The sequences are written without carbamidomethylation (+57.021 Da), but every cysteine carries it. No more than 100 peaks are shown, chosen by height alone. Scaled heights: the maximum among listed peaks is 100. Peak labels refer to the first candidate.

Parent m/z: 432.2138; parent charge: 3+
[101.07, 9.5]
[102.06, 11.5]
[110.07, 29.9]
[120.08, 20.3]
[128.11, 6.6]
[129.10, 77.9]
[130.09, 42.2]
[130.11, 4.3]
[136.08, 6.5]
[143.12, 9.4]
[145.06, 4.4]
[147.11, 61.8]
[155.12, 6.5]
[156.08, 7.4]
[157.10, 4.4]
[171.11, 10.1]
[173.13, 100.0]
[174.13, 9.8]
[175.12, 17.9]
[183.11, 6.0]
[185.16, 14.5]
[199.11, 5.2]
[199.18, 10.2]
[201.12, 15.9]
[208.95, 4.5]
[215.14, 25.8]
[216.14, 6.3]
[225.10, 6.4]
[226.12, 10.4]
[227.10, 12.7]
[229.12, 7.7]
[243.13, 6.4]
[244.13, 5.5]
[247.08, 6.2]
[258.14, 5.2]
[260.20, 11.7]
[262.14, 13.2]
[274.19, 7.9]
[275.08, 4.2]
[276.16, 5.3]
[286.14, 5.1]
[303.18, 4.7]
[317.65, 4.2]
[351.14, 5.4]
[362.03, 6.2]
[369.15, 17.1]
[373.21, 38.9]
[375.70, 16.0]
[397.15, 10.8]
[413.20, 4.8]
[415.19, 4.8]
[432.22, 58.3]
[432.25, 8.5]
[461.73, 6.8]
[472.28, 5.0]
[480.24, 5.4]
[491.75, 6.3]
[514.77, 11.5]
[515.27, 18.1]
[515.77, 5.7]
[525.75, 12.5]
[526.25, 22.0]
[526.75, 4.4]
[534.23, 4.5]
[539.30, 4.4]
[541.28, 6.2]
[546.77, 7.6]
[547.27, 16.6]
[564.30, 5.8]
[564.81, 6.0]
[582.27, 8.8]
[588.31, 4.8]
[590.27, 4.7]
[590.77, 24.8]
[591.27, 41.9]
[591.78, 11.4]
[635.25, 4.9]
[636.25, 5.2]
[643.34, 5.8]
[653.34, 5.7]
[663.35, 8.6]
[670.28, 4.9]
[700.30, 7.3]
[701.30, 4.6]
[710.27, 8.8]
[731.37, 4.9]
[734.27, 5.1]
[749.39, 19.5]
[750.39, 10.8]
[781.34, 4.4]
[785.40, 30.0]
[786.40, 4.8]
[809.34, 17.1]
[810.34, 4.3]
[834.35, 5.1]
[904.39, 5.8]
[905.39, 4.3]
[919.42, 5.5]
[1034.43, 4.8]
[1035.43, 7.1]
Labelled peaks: y1 +K = 147.11; y2 +E = 276.16; y3 +P = 373.21; y4 +V = 472.28; y7 +PSE = 785.40; y8 2+ +H = 461.73; y11 2+ +GSD = 591.27; b2 +LG = 171.11; b3 +S = 258.14; y1-H2O = 129.10; y1-NH3 = 130.09; y11-H2O 2+ = 582.27; a2 = 143.12; internal-GSDH = 397.15; internal-PSEV = 413.20; imm E = 102.06; imm H = 110.07; y1-H2O iso1 = 130.11; y11 2+ iso1 = 591.78; y7 iso1 = 786.40
Candidate peptides:
* LGSDHPSEVPEK: 0.99
PTMs: none | Error: -0.4 ppm | From protein: Zinc finger FYVE domain-containing protein 1 (ZFYVE1, Q9HBF4) | Position in protein: 327-338 | Precursor neutral mass: 1293.620 Da | Order not fixed by the main ion series: P6-E8

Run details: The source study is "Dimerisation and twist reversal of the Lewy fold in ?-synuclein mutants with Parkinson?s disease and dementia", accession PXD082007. Biological source: Homo sapiens. Sample details: material: brain; extract: sarkosyl-insoluble fraction; clinical group: Parkinson's disease; method: label-free LC-MS/MS, Q Exactive Plus. The peptides come from proteins digested with trypsin. Dissociation method: HCD.